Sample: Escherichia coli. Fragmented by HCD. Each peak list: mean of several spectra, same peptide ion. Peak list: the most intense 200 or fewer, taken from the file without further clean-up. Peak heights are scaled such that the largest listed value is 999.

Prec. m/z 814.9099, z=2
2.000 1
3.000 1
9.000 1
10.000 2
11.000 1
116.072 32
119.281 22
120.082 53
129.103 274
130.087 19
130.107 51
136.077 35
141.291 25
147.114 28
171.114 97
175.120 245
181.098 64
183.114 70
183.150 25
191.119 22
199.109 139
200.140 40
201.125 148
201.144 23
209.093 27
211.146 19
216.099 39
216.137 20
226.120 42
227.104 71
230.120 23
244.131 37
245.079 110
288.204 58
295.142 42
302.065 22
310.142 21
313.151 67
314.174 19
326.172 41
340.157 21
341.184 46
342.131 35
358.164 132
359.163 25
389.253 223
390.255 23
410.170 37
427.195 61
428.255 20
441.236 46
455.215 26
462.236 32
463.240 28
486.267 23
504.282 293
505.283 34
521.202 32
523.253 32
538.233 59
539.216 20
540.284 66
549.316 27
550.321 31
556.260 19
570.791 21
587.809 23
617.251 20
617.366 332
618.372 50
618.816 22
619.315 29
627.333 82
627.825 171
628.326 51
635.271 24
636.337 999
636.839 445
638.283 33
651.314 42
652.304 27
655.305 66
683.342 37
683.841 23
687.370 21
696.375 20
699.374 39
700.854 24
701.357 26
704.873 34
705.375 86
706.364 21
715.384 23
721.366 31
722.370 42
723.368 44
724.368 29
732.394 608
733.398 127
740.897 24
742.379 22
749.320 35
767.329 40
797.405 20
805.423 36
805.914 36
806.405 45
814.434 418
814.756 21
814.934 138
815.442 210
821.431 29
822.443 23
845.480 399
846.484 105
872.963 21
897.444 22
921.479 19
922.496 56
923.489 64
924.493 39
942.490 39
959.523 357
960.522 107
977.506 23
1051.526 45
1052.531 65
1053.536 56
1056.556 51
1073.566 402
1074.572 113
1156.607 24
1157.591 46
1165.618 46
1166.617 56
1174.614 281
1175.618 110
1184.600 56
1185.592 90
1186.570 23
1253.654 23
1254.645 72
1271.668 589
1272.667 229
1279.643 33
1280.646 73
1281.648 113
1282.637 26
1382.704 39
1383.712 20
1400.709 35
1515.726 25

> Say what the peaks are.
* 175.12 = y1 +R
* 288.20 = y2 +I
* 389.25 = y3 +T
* 504.28 = y4 +D
* 617.37 = y5 +I
* 732.39 = y6 +D
* 845.48 = y7 +L
* 959.52 = y8 +N
* 1073.57 = y9 +N
* 1174.61 = y10 +T
* 587.81 = y10++
* 1271.67 = y11 +P
* 636.34 = y11++
* 1400.71 = y12 +E
* 700.85 = y12++
* 1515.73 = y13 +D
* 358.16 = b3 +LDE
* 455.22 = b4 +P
* 556.26 = b5 +T
* 897.44 = b8 +NNL
* 486.27 = y4-H2O
* 942.49 = y8-NH3
* 1156.61 = y10-H2O
* 1157.59 = y10-NH3
* 1253.65 = y11-H2O
* 1254.65 = y11-NH3
* 627.33 = y11-H2O++
* 627.83 = y11-NH3++
* 1382.70 = y12-H2O
* 652.30 = b6-H2O
* 767.33 = b7-NH3
* 201.13 = a2
* 805.91 = p-H2O++
* 806.41 = p-NH3++
* 171.11 = internal PT-CO
* 181.10 = internal PT-H2O
* 199.11 = internal PT
* 209.09 = internal EP-H2O
* 216.10 = internal TN
* 227.10 = internal EP
* 245.08 = internal DE
* 295.14 = internal PTN-H2O
* 313.15 = internal PTN
* 342.13 = internal DEP
* 427.20 = internal PTNN
* 540.28 = internal PTNNL
* 655.31 = internal PTNNLD
* 359.16 = b3 M+1
* 390.26 = y3 M+1
* 505.28 = y4 M+1
* 618.37 = y5 M+1
* 628.33 = y11-NH3++ M+1
* 636.84 = y11++ M+1
* 701.36 = y12++ M+1
* 733.40 = y6 M+1
* 846.48 = y7 M+1
* 960.52 = y8 M+1
* 1074.57 = y9 M+1
* 1175.62 = y10 M+1
* 1272.67 = y11 M+1
* 1383.71 = y12-H2O M+1

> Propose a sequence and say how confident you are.
LDEPTNNLDIDTIR
Probability correct: 99%
Lower-ranked matches: none

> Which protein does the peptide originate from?
Probable ATP-binding protein YbiT (ybiT, P0A9U3), residues 179 to 192.